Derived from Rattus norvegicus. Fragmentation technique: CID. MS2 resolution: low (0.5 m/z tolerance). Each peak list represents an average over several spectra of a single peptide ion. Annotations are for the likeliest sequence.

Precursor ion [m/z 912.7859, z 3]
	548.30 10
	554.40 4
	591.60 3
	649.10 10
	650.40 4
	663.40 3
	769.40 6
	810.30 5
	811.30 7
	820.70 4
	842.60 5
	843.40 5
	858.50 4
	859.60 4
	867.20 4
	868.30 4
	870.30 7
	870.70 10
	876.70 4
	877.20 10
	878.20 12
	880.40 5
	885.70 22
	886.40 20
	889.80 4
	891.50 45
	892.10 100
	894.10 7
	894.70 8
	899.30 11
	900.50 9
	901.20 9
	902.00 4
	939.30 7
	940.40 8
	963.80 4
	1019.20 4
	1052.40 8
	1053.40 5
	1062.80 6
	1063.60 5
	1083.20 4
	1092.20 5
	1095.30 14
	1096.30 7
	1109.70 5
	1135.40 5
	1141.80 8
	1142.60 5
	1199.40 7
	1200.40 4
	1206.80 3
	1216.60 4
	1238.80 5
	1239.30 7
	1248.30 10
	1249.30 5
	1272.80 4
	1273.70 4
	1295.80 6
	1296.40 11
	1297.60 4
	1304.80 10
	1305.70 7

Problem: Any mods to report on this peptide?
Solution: Yes, list oxidation on M14 and oxidation on M17.

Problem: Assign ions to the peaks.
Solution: 548.30: y5 | 810.30: y7 | 939.30: y8 | 1052.40: y9 | 1199.40: y10 | 1248.30: y21^2+ | 1304.80: y22^2+ | 554.40: b5 | 811.30: b7 | 940.40: b8 | 649.10: b11^2+ | 1095.30: b18^2+ | 899.30: y15^2+ or b15^2+ | 1296.40: b11 or y22-NH3^2+ | 1053.40: y9 isotope | 1200.40: y10 isotope

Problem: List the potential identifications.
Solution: KLNVVEQEKIDQLM[Oxidation]IEM[Oxidation]DGTENK 99%

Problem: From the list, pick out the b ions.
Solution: b5, b7, b8, b11 and b18.

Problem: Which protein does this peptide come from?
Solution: Alpha-enolase (Eno1, P04764), residues 81 to 103.